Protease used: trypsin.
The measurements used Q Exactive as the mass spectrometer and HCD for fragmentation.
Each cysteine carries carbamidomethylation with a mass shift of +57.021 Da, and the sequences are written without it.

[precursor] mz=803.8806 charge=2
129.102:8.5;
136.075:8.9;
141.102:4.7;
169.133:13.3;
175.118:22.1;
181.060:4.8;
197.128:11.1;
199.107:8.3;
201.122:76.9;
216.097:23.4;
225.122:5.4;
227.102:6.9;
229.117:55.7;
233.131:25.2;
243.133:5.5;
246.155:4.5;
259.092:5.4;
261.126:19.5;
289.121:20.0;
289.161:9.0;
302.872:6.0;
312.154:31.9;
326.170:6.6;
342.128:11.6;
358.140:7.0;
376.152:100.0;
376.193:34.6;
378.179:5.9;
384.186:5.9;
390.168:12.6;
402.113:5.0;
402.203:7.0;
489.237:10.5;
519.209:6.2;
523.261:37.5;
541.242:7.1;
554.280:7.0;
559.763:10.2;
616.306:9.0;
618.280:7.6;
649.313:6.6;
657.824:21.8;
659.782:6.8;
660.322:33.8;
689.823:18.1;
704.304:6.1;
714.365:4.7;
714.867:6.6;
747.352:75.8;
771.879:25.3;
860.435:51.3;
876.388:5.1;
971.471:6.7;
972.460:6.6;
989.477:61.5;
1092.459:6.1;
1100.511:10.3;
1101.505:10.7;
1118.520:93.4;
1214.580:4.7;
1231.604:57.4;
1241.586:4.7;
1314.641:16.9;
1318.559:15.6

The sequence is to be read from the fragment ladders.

The precursor ion (m/z 803.8806, charge 2+) has a neutral mass of 1605.747 Da.

y-ion ladder, read starting at the C-terminus, from H2O plus a proton (19.018):
y1 175.118: +156.100 = R
y2 289.161: +114.043 = N
y3 376.193: +87.032 = S
y4 523.261: +147.068 = F
y5 660.322: +137.061 = H
y6 747.352: +87.030 = S
y7 860.435: +113.083 = L/I
y8 989.477: +129.042 = E
y9 1118.520: +129.043 = E
y10 1231.604: +113.084 = L/I
From the last y ion to the intact peptide (MH+): 375.15 = residues not identified by this step

b-ion ladder, read starting at the N-terminus, from a single proton (1.007):
b2 229.117: +228.110 = a gap (could be D + L/I, or E + V, or M + P, in either order)
b3 376.152: +147.035 = M(+15.99)
b4 489.237: +113.085 = L/I
b5 618.280: +129.043 = E

These steps get as far as <228.110>M(+15.99)LEELSHFSNR, leaving the gaps open. Mass does not tell L from I, so L stands for either.

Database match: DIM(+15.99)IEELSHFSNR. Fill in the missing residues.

Gap 228.110 -> DI (228.111)
Total: 1605.746 Da calculated, 1605.747 Da from the precursor.

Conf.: 99%
What each peak is: 175.12 -> y(1), 201.12 -> a(2), 225.12 -> int. IE-H2O, 229.12 -> b(2), 233.13 -> int. IM(+15.99)-CO, 243.13 -> int. IE, 259.09 -> int. EE, 261.13 -> int. IM(+15.99), 289.16 -> y(2), 312.15 -> b(3)-CH4SO, 358.14 -> b(3)-H2O, 376.15 -> b(3), 376.19 -> y(3), 390.17 -> int. M(+15.99)IE, 489.24 -> b(4), 519.21 -> int. M(+15.99)IEE, 523.26 -> y(4), 554.28 -> b(5)-CH4SO, 559.76 -> y(9)++, 616.31 -> y(10)++, 618.28 -> b(5), 657.82 -> y(11)-CH4SO++, 660.32 -> y(5), 689.82 -> y(11)++, 747.35 -> y(6), 771.88 -> p-CH4SO++, 860.44 -> y(7), 971.47 -> y(8)-H2O, 972.46 -> y(8)-NH3, 989.48 -> y(8), 1100.51 -> y(9)-H2O, 1118.52 -> y(9), 1214.58 -> y(10)-NH3, 1231.60 -> y(10), 1314.64 -> y(11)-CH4SO